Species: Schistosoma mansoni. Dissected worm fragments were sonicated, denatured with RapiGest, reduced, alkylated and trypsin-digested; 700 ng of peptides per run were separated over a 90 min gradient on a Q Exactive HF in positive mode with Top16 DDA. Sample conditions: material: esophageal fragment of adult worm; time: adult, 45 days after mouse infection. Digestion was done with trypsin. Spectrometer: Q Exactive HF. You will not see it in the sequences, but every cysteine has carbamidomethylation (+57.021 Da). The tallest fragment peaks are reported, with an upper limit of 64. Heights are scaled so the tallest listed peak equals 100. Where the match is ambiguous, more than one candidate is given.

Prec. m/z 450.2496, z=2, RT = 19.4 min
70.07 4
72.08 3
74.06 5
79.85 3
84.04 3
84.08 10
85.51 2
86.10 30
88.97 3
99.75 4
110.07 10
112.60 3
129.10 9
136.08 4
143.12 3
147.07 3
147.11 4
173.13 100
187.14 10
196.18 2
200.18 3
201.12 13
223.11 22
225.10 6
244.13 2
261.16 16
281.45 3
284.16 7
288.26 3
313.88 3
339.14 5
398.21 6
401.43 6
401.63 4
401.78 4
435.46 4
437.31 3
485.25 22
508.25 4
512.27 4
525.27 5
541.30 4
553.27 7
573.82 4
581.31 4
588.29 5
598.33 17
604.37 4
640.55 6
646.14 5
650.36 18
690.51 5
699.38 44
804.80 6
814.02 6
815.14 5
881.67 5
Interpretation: SLTLSHNK (99%)
Modifications: none; Monoisotopic mass: 898.4872 Da; Matched intensity: 61%; Backbone bonds with an ion: 6 of 7; Organism: Schistosoma mansoni; Observed mass: 898.485 Da; Order taken from the database: S1-L2
Peak identities: 147.11 y(1), 261.16 y(2), 398.21 y(3), 485.25 y(4), 598.33 y(5), 699.38 y(6), 201.12 b(2), 129.10 y(1)-18, 244.13 y(2)-17, 581.31 y(5)-17, 284.16 b(3)-18, 173.13 a(2), 225.10 internal-SH, 339.14 internal-SHN, 74.06 T immonium, 84.08 K-17 immonium, 86.10 L/I immonium, 110.07 H immonium